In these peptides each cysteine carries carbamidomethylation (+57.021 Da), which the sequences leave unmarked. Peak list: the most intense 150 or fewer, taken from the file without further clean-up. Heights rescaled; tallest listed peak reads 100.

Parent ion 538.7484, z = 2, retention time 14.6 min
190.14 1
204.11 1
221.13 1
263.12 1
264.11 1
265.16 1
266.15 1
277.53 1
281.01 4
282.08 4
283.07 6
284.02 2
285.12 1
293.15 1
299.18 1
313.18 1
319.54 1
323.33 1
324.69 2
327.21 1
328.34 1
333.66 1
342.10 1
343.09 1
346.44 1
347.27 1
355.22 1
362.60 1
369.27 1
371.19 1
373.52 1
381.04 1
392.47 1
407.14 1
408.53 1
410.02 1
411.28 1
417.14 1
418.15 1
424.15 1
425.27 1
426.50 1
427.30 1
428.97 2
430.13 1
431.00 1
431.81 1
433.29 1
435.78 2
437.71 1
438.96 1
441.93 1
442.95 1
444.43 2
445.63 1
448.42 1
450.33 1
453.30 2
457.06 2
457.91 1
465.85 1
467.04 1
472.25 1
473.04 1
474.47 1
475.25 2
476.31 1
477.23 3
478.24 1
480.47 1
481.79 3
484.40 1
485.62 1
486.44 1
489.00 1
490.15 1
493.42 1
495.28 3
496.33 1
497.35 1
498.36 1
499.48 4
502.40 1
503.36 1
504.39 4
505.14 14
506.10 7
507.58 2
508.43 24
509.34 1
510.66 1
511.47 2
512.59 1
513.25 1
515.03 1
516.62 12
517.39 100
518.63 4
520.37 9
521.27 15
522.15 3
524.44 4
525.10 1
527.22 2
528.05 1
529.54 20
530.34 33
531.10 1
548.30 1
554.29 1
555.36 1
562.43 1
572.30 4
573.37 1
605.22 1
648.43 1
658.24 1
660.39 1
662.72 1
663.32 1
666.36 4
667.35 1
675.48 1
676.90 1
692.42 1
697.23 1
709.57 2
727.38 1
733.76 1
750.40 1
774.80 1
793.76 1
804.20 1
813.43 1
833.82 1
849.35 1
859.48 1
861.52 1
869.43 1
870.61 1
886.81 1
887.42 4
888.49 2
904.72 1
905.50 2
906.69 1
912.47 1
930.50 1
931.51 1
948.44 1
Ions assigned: -
Putative peptide: unknown

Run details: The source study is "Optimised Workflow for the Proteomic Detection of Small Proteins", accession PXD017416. The sample derives from Bacillus subtilis subsp. subtilis str. 168. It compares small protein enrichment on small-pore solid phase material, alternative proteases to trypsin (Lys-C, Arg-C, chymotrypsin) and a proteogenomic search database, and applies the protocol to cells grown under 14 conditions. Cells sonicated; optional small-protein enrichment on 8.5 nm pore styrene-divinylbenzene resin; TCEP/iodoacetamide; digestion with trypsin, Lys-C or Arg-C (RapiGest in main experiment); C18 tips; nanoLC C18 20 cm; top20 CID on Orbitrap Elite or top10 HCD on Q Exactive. Recorded for this sample: strain: 168 trp+; material: cells; extract: Lys-C digest; method: LTQ Orbitrap Elite, CID. enzyme=trypsin. Fragmentation type: CID. Fragment m/z values are accurate only to about 0.5.